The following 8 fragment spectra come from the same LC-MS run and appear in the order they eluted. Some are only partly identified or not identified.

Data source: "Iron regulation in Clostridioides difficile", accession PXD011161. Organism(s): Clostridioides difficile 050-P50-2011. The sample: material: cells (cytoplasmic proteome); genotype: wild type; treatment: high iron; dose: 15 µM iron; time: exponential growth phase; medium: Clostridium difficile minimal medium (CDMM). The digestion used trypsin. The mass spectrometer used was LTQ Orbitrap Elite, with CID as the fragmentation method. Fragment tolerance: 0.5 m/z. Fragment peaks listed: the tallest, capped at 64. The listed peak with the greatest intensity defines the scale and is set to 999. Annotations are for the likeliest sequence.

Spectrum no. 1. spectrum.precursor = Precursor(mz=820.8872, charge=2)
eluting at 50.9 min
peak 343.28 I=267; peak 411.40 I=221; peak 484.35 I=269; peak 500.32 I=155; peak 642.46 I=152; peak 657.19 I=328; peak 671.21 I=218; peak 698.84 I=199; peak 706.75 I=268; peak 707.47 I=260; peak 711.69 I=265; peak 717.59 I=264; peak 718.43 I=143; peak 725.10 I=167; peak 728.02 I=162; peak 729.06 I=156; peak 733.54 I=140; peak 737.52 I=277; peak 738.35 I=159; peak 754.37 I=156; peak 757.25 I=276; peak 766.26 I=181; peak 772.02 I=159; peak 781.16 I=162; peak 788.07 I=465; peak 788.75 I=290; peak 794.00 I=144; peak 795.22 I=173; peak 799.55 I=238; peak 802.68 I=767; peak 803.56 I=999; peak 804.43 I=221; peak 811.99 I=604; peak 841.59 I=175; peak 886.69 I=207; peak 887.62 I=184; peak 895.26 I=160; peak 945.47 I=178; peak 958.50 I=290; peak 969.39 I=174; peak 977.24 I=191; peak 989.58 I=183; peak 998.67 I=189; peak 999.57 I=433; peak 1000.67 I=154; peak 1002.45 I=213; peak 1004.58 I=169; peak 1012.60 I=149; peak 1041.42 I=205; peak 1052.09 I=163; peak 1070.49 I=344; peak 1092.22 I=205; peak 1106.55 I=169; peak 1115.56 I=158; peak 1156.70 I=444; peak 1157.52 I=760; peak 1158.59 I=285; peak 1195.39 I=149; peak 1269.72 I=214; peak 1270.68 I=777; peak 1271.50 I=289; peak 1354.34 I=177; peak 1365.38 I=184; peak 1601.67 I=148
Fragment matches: 411.40 -> y3+ | 999.57 -> y8+ | 500.32 -> y8++ | 1070.49 -> y9+ | 1157.52 -> y10+ | 1270.68 -> y11+ | 484.35 -> b5+ | 642.46 -> b7+ | 886.69 -> b9+ | 1115.56 -> b11+ | 343.28 -> a4+ | 811.99 -> precursor-H2O++ | 1158.59 -> y10+ isotope | 1271.50 -> y11+ isotope
Peptide: SIGIISAN[+0.9840]ENDDYTK
Confidence: 0.90
Other contenders: SIGIISANEN[+0.9840]DDYTK, probability 0.10
Too few site-determining ions to place the modification firmly.
PTMs: deamidation on N8
Precursor neutral mass: 1639.760 Da

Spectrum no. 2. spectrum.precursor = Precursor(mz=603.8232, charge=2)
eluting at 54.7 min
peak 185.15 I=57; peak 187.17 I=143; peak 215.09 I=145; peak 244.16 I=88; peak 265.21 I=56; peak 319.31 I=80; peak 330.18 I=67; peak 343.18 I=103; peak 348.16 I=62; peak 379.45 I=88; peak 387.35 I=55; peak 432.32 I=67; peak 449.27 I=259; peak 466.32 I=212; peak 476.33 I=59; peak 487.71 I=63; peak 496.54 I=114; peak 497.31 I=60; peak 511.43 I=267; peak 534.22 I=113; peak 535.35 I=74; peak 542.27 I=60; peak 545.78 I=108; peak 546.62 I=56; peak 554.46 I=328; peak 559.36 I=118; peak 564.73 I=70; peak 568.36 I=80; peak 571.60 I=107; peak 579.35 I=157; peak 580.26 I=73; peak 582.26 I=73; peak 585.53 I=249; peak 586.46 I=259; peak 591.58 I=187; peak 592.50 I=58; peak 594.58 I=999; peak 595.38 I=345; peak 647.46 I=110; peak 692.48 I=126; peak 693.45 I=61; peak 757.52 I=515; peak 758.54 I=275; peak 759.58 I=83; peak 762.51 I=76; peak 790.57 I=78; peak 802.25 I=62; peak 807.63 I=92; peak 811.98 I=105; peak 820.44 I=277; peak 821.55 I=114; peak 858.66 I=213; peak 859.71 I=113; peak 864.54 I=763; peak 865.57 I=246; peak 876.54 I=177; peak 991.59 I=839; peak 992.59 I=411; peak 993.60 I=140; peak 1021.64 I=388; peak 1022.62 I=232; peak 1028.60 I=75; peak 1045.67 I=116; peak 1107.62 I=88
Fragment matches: 319.31 -> y3+ | 466.32 -> y4+ | 579.35 -> y5+ | 692.48 -> y6+ | 807.63 -> y7+ | 864.54 -> y8+ | 992.59 -> y9+ | 1107.62 -> y10+ | 554.46 -> y10++ | 215.09 -> b2+ | 343.18 -> b3+ | 449.27 -> y4-NH3+ | 790.57 -> y7-NH3+ | 187.17 -> a2+ | 594.58 -> precursor-H2O++ | 580.26 -> y5+ isotope | 693.45 -> y6+ isotope | 865.57 -> y8+ isotope | 993.60 -> y9+ isotope
Peptide: VN[+0.9840]QGDLLFTAK
Confidence: 0.95
PTMs: deamidation on N2
Precursor neutral mass: 1205.632 Da

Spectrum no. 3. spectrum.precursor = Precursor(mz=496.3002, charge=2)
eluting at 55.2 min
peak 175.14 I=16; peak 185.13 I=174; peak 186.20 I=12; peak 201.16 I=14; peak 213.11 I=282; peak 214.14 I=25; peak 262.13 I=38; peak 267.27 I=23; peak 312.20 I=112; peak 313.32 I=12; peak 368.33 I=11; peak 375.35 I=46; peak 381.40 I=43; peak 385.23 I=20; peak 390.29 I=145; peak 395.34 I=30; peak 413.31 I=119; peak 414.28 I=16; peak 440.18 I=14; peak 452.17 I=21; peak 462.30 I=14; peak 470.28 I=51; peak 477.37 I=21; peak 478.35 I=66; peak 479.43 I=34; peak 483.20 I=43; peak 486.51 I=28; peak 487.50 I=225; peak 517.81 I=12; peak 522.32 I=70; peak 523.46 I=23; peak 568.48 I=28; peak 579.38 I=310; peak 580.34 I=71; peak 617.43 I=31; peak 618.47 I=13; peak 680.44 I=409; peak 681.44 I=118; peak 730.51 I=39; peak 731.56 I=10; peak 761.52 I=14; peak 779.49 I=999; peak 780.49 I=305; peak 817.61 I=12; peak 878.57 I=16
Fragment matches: 175.14 -> y1+ | 262.13 -> y2+ | 375.35 -> y3+ | 522.32 -> y4+ | 680.44 -> y6+ | 779.49 -> y7+ | 390.29 -> y7++ | 213.11 -> b2+ | 312.20 -> b3+ | 470.28 -> b5+ | 617.43 -> b6+ | 730.51 -> b7+ | 185.13 -> a2+ | 487.50 -> precursor-H2O++ | 523.46 -> y4+ isotope | 618.47 -> b6+ isotope | 681.44 -> y6+ isotope | 731.56 -> b7+ isotope | 780.49 -> y7+ isotope
Peptide: IVVASFISR
Confidence: 0.99
PTMs: none
Source protein: Accessory gene regulator (agrB, A0A386JBU6)
Precursor neutral mass: 990.586 Da

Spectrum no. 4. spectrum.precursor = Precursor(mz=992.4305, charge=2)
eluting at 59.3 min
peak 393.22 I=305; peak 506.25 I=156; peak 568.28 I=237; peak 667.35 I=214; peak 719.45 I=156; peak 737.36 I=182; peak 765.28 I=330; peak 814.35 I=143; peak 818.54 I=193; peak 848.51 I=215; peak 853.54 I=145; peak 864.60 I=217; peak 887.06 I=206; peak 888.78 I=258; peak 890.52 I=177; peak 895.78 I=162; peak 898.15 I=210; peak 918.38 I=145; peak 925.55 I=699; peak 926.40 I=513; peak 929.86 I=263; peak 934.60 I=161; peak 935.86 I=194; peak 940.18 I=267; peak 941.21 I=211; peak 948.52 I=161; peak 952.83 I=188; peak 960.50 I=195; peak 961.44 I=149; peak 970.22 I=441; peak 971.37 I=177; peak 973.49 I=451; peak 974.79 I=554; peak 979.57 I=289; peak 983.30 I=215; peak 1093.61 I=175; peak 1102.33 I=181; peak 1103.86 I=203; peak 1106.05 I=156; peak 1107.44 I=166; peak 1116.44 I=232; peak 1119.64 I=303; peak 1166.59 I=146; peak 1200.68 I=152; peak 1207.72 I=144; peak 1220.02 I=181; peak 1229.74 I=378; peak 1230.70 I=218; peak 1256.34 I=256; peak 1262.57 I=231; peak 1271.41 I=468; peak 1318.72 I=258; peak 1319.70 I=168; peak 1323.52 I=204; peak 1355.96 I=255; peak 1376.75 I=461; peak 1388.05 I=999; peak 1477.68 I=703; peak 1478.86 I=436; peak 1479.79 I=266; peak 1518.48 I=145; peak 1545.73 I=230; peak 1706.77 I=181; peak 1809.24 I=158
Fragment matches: 568.28 -> y4+ | 667.35 -> y5+ | 814.35 -> y6+ | 1229.74 -> y10+ | 1376.75 -> y11+ | 1477.68 -> y12+ | 853.54 -> y14++ | 393.22 -> b3+ | 506.25 -> b4+ | 737.36 -> b6-NH3+ | 1230.70 -> y10+ isotope | 1478.86 -> y12+ isotope
Peptide: NYDITFDNDAM[+15.9949]VEYTR at M+1
Confidence: 0.99
PTMs: oxidation on M11
Precursor neutral mass: 1982.846 Da (M+1 peak)

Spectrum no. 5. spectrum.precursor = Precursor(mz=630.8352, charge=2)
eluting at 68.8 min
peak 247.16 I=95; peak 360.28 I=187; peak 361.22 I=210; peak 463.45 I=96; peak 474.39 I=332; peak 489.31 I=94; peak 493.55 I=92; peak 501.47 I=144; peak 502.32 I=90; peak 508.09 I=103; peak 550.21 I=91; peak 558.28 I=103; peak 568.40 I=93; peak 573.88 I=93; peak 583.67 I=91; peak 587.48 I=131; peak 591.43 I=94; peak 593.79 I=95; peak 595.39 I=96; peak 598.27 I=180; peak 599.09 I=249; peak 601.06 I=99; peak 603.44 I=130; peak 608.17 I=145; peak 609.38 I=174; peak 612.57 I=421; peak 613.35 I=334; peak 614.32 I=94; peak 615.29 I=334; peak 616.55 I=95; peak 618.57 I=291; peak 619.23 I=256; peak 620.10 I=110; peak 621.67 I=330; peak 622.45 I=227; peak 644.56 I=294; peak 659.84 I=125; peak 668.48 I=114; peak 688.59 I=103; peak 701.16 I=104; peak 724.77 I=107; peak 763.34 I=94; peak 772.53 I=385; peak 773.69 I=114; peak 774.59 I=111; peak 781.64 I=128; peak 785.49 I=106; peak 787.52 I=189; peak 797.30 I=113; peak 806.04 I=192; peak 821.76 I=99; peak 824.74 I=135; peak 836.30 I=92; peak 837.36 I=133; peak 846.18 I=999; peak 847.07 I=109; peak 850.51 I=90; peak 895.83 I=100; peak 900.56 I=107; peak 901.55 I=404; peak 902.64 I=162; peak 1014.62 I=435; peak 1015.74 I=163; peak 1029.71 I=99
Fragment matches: 361.22 -> y3+ | 474.39 -> y4+ | 587.48 -> y5+ | 644.56 -> y6+ | 772.53 -> y7+ | 901.55 -> y8+ | 1014.62 -> y9+ | 508.09 -> y9++ | 247.16 -> b2+ | 360.28 -> b3+ | 489.31 -> b4+ | 787.52 -> b7+ | 900.56 -> b8+ | 1029.71 -> b9+ | 621.67 -> precursor-H2O++ | 773.69 -> y7+ isotope | 902.64 -> y8+ isotope | 1015.74 -> y9+ isotope
Peptide: M[+15.9949]VLEQGIIEGR
Confidence: 0.99
PTMs: oxidation on M1
Precursor neutral mass: 1259.656 Da

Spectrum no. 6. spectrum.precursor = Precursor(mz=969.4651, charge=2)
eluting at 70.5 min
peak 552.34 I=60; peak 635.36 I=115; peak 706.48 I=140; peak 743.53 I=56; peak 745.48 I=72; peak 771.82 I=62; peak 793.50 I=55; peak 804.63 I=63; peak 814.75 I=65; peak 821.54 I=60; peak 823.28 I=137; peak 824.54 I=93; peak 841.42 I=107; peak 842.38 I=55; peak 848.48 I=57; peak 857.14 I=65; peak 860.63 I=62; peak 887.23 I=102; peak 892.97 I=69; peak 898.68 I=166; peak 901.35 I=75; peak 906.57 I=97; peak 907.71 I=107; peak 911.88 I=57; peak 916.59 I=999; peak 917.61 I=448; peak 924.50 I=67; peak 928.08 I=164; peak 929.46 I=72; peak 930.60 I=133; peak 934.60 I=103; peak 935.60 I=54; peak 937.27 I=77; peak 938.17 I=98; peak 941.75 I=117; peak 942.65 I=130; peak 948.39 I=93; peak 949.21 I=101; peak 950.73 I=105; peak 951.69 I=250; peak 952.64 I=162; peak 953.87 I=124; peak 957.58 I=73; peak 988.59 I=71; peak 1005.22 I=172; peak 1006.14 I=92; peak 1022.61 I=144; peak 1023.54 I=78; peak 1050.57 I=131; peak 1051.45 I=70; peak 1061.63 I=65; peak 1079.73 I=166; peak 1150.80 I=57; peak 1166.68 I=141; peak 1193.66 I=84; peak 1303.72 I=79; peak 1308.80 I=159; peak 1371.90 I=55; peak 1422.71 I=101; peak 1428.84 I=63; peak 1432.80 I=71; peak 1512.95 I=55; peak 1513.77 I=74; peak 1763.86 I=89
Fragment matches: 635.36 -> y4+ | 706.48 -> y5+ | 916.59 -> y7+ | 1079.73 -> y8+ | 1193.66 -> y9+ | 1308.80 -> y10+ | 745.48 -> b7+ | 1022.61 -> b9+ | 1303.72 -> b12+ | 1432.80 -> b13+ | 1763.86 -> b15+ | 898.68 -> y7-H2O+ | 1061.63 -> y8-H2O+ | 841.42 -> b8-H2O+ | 917.61 -> y7+ isotope | 1023.54 -> b9+ isotope
Peptide: VSNDTLDNYPLAELW[+31.9898]R
Confidence: 0.85
Other contenders: none of these, probability 0.15
PTMs: dioxidation on W15
Precursor neutral mass: 1936.916 Da

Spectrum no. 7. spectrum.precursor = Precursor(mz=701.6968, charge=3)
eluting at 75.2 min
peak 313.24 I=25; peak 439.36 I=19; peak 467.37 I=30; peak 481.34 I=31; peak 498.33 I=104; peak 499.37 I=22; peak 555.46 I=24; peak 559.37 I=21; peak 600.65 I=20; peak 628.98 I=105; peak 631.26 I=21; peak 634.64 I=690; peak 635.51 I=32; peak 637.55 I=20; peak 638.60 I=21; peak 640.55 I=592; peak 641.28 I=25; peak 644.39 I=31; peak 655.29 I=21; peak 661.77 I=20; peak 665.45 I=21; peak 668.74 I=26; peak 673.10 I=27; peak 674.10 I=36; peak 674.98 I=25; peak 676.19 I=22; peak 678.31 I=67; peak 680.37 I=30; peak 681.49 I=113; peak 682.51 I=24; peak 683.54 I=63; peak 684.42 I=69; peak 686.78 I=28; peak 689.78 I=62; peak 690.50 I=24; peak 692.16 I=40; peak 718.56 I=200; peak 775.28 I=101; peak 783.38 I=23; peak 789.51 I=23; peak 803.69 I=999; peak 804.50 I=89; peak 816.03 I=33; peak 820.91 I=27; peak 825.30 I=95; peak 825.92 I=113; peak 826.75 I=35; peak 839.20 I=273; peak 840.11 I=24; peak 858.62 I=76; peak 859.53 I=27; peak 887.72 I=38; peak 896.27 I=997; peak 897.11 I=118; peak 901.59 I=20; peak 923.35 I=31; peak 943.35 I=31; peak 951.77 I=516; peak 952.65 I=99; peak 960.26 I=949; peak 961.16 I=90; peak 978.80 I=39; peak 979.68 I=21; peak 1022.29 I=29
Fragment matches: 783.38 -> y6+ | 718.56 -> y12++ | 775.28 -> y13++ | 803.69 -> y14++ | 839.20 -> y15++ | 960.26 -> y17++ | 640.55 -> y17+++ | 313.24 -> b3+ | 498.33 -> b5+ | 896.27 -> y7+ or y16++ | 499.37 -> b5+ isotope
Peptide: AIQNAGINVVNLLM[+31.9898]DDDKK
Confidence: 0.80
Other contenders: none of these, probability 0.20
Precursor neutral mass: 2102.069 Da

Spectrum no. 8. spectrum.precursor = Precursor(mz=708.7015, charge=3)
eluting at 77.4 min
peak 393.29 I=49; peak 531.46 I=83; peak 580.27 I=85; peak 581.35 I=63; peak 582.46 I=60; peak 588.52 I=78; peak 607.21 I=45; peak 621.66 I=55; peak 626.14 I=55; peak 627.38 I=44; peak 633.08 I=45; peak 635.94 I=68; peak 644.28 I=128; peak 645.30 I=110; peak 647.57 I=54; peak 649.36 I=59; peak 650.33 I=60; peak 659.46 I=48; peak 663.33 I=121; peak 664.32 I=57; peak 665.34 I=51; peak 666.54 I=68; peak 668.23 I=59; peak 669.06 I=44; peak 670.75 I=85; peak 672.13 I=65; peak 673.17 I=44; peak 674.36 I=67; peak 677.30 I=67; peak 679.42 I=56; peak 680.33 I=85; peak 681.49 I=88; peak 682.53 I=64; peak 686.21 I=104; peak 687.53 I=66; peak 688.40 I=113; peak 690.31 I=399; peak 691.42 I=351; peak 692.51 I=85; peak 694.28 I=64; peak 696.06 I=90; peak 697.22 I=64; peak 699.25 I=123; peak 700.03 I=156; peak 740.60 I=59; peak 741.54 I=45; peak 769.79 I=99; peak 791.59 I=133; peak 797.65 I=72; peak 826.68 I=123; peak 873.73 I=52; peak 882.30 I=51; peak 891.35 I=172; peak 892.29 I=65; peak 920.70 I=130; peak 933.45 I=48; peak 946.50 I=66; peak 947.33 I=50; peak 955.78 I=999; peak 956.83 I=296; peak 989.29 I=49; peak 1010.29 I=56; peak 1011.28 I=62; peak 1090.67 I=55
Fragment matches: 531.46 -> y5+ | 644.28 -> y6+ | 791.59 -> y7+ | 920.70 -> y8+ | 826.68 -> y14++ | 891.35 -> y15++ | 955.78 -> y16++ | 670.75 -> y17+++ | 1090.67 -> b9+ | 740.60 -> b12++ | 989.29 -> b17++
Peptide: NVEEIDFKDIEFLLDGVK at M+1
Confidence: 0.98
PTMs: none
Source protein: UPF0597 protein CD630_32320 (CD630_32320, Q17ZX7)
Precursor neutral mass: 2123.083 Da (M+1 peak)